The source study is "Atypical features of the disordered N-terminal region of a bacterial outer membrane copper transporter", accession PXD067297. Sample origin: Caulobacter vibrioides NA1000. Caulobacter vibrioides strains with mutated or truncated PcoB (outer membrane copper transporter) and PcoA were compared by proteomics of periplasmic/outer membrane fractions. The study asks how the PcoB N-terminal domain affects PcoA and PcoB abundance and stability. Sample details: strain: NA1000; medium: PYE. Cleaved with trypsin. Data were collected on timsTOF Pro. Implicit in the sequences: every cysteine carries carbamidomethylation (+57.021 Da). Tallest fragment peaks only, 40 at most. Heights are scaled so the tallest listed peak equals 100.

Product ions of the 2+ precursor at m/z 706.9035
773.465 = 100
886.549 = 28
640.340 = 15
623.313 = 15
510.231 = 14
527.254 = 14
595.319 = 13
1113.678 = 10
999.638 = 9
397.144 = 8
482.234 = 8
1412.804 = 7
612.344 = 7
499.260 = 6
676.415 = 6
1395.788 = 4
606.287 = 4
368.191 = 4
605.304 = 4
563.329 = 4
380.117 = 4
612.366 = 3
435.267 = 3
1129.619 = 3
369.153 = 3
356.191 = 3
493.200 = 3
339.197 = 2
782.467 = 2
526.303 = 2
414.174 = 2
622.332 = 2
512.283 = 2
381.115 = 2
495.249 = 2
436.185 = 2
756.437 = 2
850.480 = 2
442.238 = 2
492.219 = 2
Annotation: 435.267: y3 +FLR, 563.329: y4 +Q, 676.415: y5 +I, 773.465: y6 +P, 886.549: y7 +L, 999.638: y8 +L, 1113.678: y9 +N, 414.174: b5, 527.254: b6 +L, 640.340: b7 +L, 850.480: b9 +PI, 756.437: y6-17, 397.144: b5-17, 510.231: b6-17, 622.332: b7-18, 623.313: b7-17, 499.260: a6, 612.344: a7, 1412.804: parent, 356.191: internal QNL
Call: GGGQNLLPIQFLR
Reliability: almost certain
Formula: C64H105N19O17
Calculated monoisotopic mass: 1411.7936 Da
Error: -0.8 ppm
Cleavages seen: 7 of 12
Source protein: Methyl-accepting chemotaxis protein (CCNA_00543, A0A0H3C4X3)
Precursor neutral mass: 1411.792 Da
Residues whose order the peaks leave open: G1-Q4, F11-R13